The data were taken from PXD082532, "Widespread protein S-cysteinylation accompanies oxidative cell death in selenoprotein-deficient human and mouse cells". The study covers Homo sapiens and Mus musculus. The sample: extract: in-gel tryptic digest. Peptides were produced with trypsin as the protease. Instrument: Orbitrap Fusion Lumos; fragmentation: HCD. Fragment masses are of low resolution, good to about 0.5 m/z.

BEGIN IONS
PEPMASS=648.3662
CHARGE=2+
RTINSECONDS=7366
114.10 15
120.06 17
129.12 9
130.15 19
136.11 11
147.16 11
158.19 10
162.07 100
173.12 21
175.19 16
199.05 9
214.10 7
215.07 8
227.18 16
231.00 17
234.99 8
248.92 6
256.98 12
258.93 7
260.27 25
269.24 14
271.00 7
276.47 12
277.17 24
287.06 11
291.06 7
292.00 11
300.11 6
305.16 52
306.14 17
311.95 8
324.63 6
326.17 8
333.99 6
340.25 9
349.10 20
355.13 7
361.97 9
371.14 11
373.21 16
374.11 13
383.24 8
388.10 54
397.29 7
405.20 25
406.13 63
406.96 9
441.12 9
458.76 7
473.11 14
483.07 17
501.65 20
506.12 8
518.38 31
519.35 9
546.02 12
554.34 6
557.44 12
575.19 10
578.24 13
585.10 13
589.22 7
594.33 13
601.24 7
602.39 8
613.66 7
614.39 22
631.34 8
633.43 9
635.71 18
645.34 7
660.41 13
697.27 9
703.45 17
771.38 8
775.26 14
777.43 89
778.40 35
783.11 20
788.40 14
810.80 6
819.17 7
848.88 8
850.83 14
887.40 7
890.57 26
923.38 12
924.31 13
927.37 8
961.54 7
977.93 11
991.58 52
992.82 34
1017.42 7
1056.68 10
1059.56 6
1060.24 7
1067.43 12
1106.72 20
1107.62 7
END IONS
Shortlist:
1) [Acetyl]-FDTIYQILLK (highly likely, 85%)
Mods: acetylation on the N-terminus
Monoisotopic mass: 1294.7173 Da
Cleavages seen: 8 of 9
Organism: Homo sapiens
Order not fixed by the main ion series: Q6-I7
Assigned peaks: {"a1": 162.07, "y6": 777.43, "b3": 406.13, "b3-H2O": 388.10, "b2": 305.16, "y8": 991.58, "y6 isotope": 778.40, "y7": 890.57, "y2": 260.27, "a2": 277.17, "y5": 614.39, "y9": 1106.72, "imm(F)": 120.06, "y3": 373.21, "b7": 923.38, "b2-H2O": 287.06, "imm(Y)": 136.11, "y1": 147.16, "y1-H2O": 129.12, "b3 isotope": 406.96, "y9 isotope": 1107.62}